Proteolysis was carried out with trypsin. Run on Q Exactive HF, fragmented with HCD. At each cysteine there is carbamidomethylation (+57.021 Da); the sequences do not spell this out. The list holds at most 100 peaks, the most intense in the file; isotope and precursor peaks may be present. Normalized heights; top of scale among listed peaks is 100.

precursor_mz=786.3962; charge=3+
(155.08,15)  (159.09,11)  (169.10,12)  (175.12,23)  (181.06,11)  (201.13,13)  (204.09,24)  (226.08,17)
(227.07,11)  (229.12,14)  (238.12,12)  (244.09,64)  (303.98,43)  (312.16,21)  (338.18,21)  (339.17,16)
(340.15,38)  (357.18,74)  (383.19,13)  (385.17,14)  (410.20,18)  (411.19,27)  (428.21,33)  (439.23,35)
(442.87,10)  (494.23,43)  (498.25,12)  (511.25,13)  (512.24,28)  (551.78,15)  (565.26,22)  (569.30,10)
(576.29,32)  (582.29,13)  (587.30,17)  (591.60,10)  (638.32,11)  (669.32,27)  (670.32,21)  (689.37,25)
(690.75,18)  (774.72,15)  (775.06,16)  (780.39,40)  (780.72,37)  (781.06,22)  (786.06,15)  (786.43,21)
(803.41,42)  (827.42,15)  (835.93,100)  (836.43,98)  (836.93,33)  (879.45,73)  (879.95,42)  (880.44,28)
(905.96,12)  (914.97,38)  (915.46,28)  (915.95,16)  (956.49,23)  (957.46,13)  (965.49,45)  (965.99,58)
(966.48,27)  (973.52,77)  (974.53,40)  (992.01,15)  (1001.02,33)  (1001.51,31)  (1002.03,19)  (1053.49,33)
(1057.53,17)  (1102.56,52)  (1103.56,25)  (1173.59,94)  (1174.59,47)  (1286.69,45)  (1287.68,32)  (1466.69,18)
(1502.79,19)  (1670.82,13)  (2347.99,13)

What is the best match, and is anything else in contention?
- QDLATASPASEIAEGLNLHTYR - almost certain, 99%

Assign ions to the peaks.
169.10 (PA internal) | 175.12 (y1) | 201.13 (DL-CO internal) | 226.08 (b2-H2O) | 227.07 (b2-NH3) | 229.12 (DL internal) | 244.09 (b2) | 338.18 (y2) | 339.17 (b3-H2O) | 340.15 (b3-NH3) | 357.18 (b3) | 385.17 (PASE internal) | 410.20 (b4-H2O) | 411.19 (b4-NH3) | 428.21 (b4) | 439.23 (y3) | 498.25 (PASEI internal) | 511.25 (b5-H2O) | 512.24 (b5-NH3) | 551.78 (y9 2+) | 569.30 (PASEIA internal) | 576.29 (y4) | 582.29 (b6-H2O) | 587.30 (y10 2+) | 669.32 (b7-H2O) | 689.37 (y5) | 780.39 (p-H2O 3+) | 780.72 (p-H2O 3+ iso1) | 781.06 (p-H2O 3+ iso2) | 803.41 (y6) | 827.42 (y15-NH3 2+) | 835.93 (y15 2+) | 836.43 (y15 2+ iso1) | 836.93 (y15 2+ iso2) | 879.45 (y16 2+) | 879.95 (y16 2+ iso1) | 880.44 (y16 2+ iso2) | 905.96 (y17-H2O 2+) | 914.97 (y17 2+) | 915.46 (y17 2+ iso1) | 956.49 (y8-NH3) | 965.49 (y18 2+) | 965.99 (y18 2+ iso1) | 973.52 (y8) | 974.53 (y8 iso1) | 992.01 (y19-H2O 2+) | 1001.02 (y19 2+) | 1001.51 (y19 2+ iso1) | 1053.49 (b11-H2O) | 1057.53 (y20 2+) | 1102.56 (y9) | 1103.56 (y9 iso1) | 1173.59 (y10) | 1174.59 (y10 iso1) | 1286.69 (y11) | 1287.68 (y11 iso1)

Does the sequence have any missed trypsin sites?
It has none.